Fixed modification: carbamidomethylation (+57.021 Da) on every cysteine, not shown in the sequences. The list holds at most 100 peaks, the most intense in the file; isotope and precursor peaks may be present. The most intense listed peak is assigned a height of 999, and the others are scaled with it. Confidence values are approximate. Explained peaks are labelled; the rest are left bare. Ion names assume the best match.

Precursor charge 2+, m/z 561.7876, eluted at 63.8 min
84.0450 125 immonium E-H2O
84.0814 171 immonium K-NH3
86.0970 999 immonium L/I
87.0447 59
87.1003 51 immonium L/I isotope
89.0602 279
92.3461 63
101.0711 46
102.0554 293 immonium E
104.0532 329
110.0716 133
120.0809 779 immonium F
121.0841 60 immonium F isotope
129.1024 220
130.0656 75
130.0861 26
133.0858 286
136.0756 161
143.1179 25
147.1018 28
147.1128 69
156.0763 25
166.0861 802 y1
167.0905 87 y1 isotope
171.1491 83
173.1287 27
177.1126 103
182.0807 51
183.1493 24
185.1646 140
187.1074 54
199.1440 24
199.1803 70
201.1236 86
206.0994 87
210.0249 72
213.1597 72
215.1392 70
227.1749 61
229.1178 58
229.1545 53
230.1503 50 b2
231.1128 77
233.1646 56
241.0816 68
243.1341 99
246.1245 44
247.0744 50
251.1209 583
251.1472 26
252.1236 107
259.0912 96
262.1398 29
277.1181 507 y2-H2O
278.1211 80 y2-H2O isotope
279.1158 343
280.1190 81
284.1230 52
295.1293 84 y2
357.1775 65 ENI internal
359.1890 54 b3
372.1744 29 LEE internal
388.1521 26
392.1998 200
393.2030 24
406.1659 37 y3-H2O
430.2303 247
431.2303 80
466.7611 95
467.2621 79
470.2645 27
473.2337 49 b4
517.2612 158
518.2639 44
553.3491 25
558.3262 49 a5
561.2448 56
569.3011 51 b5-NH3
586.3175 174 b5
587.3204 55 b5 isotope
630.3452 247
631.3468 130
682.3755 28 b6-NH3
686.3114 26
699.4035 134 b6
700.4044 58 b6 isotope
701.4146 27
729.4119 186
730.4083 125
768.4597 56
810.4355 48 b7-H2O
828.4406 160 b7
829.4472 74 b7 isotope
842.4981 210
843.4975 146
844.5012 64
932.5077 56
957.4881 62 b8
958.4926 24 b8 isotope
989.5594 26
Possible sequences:
* TKENILEEF (99%)
Mods: none
Molecular formula: C50H79N11O18
Theoretical neutral mass: 1121.5605 Da
Precursor error: +0.2 ppm
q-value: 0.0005
Source protein: Heterogeneous nuclear ribonucleoprotein R (HNRNPR, O43390)
Location: 258-266
Taxon: Homo sapiens
Measured neutral mass: 1121.561 Da

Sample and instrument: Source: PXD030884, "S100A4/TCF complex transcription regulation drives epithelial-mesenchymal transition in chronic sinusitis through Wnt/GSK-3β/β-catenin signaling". Sample source (organism): Homo sapiens. Conditions of this sample: material: nasal mucosa tissue; clinical group: chronic rhinosinusitis. Digestion enzyme: trypsin. Instrument: Q Exactive HF (fragmentation by HCD).